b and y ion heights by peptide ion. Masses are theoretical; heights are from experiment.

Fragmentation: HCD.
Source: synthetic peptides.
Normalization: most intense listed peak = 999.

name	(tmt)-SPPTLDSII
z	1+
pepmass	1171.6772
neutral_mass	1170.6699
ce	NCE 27
[317.202,160] <b1>
[414.255,20] <b2>
[612.355,60] <b4>
[725.440,90] <b5>
[758.429,30] <y7>
[840.466,360] <b6>
[855.482,999] <y8>
[927.498,140] <b7>
[1040.583,270] <b8>
//

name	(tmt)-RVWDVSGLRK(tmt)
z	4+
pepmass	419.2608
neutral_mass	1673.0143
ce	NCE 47
[193.639,280] <b1 2+>
[243.174,30] <b2 2+>
[266.692,10] <y2 2+>
[336.213,50] <b3 2+>
[351.745,30] <y4 2+>
[376.276,340] <y1>
[386.271,80] <b1>
[393.727,999] <b4 2+>
[395.261,70] <y5 2+>
[443.261,50] <b5 2+>
[444.795,100] <y6 2+>
[485.340,20] <b2>
[486.777,70] <b6 2+>
[502.309,50] <y7 2+>
[515.288,50] <b7 2+>
[595.348,10] <y8 2+>
[671.419,20] <b3>
[786.446,60] <b4>
[1029.568,20] <b7>
//

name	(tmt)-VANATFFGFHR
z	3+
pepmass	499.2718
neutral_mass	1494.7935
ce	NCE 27
[156.593,30] <y2 2+>
[175.119,200] <y1>
[230.127,50] <y3 2+>
[258.638,140] <y4 2+>
[312.178,150] <y2>
[329.239,80] <b1>
[332.172,729] <y5 2+>
[400.276,100] <b2>
[405.706,330] <y6 2+>
[456.230,110] <y7 2+>
[459.246,160] <y3>
[491.748,20] <y8 2+>
[514.319,430] <b3>
[516.268,999] <y4>
[585.356,509] <b4>
[661.348,20] <b10 2+>
[663.336,749] <y5>
[686.403,420] <b5>
[810.405,380] <y6>
[833.472,230] <b6>
[911.452,50] <y7>
[1037.562,10] <b8>
//

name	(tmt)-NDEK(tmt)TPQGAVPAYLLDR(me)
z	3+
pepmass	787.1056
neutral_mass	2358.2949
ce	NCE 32
[189.135,629] <y1>
[304.162,30] <y2>
[344.213,50] <b1>
[417.246,40] <y3>
[431.245,80] <y7 2+>
[459.240,220] <b2>
[473.274,100] <b4 2+>
[480.779,10] <y8 2+>
[523.798,390] <b5 2+>
[530.330,30] <y4>
[572.324,20] <b6 2+>
[588.283,50] <b3>
[636.353,280] <b7 2+>
[657.364,60] <y12 2+>
[664.864,180] <b8 2+>
[693.393,30] <y5>
[700.383,639] <b9 2+>
[749.917,999] <b10 2+>
[764.430,40] <y6>
[798.443,10] <b11 2+>
[833.962,130] <b12 2+>
[861.483,509] <y7>
[886.517,70] <y14 2+>
[915.494,70] <b13 2+>
[945.541,20] <b4>
[951.038,120] <y15 2+>
[960.551,60] <y8>
[972.036,60] <b14 2+>
[1008.552,40] <y16 2+>
[1028.578,10] <b15 2+>
[1031.588,30] <y9>
[1046.588,40] <b5>
[1086.091,140] <b16 2+>
[1088.610,110] <y10>
[1216.668,20] <y11>
[1313.721,130] <y12>
[1399.758,20] <b9>
[1414.769,20] <y13>
[1498.827,40] <b10>
//

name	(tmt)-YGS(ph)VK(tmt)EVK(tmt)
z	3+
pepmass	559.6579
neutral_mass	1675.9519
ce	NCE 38
[376.276,490] <y1>
[393.234,260] <b1>
[450.255,180] <b2>
[475.344,350] <y2>
[481.326,390] <y4 2+>
[530.860,999] <y5 2+>
[537.293,210] <b5 2+>
[601.815,70] <b6 2+>
[604.387,220] <y3>
[642.870,20] <y7 2+>
[651.349,30] <b7 2+>
[961.645,10] <y4>
//

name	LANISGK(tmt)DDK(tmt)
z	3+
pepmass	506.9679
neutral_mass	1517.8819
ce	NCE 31
[185.128,100] <b2>
[299.171,160] <b3>
[376.276,80] <y1>
[412.255,10] <b4>
[482.297,30] <y4 2+>
[491.303,40] <y2>
[510.808,330] <y5 2+>
[554.324,999] <y6 2+>
[606.330,50] <y3>
[610.866,190] <y7 2+>
[667.888,330] <y8 2+>
[703.406,120] <y9 2+>
//

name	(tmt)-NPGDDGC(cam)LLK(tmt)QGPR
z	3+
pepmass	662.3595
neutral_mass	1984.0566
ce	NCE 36
[175.119,270] <y1>
[272.172,30] <y2>
[329.193,70] <y3>
[344.213,609] <b1>
[407.758,40] <y5 2+>
[457.252,40] <y4>
[464.301,40] <y6 2+>
[498.287,30] <b3>
[520.843,40] <y7 2+>
[600.858,40] <y8 2+>
[613.314,260] <b4>
[629.369,869] <y9 2+>
[686.882,340] <y10 2+>
[728.341,290] <b5>
[744.396,50] <y11 2+>
[764.913,150] <b10 2+>
[772.906,80] <y12 2+>
[785.363,90] <b6>
[814.510,40] <y5>
[821.433,999] <y13 2+>
[828.943,110] <b11 2+>
[857.453,80] <b12 2+>
[905.980,160] <b13 2+>
[945.393,130] <b7>
[1058.477,60] <b8>
//